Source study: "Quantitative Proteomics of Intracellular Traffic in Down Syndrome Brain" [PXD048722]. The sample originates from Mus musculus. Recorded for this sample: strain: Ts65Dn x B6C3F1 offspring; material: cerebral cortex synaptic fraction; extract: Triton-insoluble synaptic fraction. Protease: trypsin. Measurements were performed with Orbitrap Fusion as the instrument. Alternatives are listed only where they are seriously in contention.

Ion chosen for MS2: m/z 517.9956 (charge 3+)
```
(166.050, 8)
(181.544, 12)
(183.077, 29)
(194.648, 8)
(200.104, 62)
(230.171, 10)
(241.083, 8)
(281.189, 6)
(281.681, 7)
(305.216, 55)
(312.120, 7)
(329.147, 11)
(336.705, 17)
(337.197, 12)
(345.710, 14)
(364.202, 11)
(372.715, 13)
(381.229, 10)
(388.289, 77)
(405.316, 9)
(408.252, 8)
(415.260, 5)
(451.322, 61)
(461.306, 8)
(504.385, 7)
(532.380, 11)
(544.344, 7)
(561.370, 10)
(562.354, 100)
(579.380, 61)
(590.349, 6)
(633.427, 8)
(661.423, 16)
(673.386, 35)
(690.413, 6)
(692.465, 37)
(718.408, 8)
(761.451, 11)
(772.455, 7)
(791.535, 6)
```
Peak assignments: b2-NH3 183.077 | b2 200.104 | y2-NH3^2 281.681 | cleaved tag 305.216 | b3-NH3 312.120 | b3 329.147 | b4-NH3^2 372.715 | b4^2 381.229 | y1 451.322 | int. K[+304.2071]V-CO 504.385 | int. K[+304.2071]V 532.380 | y2-H2O 561.370 | y2-NH3 562.354 | y2 579.380 | int. EK[+304.2071]V 661.423 | int. QEK[+304.2071] 690.413 | y3 692.465 | b4 761.451 | y4 791.535
Candidates:
1) AQEK[+304.2071]VLQK[+304.2071] - 99%
Share of listed intensity explained: 65%